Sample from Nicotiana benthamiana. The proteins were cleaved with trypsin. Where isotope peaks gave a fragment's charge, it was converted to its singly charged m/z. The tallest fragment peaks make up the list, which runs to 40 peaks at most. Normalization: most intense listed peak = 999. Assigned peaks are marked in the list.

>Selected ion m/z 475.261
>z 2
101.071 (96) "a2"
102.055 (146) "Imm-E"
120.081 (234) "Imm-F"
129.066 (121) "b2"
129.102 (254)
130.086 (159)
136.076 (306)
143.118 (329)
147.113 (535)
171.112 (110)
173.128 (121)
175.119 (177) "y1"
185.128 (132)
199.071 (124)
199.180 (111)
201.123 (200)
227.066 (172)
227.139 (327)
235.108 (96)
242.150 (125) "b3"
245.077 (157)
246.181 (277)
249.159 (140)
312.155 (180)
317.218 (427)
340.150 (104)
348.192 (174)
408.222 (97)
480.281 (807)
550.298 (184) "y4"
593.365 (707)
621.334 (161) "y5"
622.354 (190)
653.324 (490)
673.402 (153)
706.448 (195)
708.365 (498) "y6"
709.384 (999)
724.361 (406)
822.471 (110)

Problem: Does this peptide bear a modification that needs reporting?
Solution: No reportable modification.

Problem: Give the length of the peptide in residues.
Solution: 9 residues in total.

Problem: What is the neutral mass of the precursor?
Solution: First m/z − 1.00728, then × 2: 948.507 Da.

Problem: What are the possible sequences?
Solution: GAISAFVER (prob. 99%)

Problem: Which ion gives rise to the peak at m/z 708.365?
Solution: The annotation at m/z 708.365 is y6, which stands for the last 6 residues (SAFVER), charge 1+.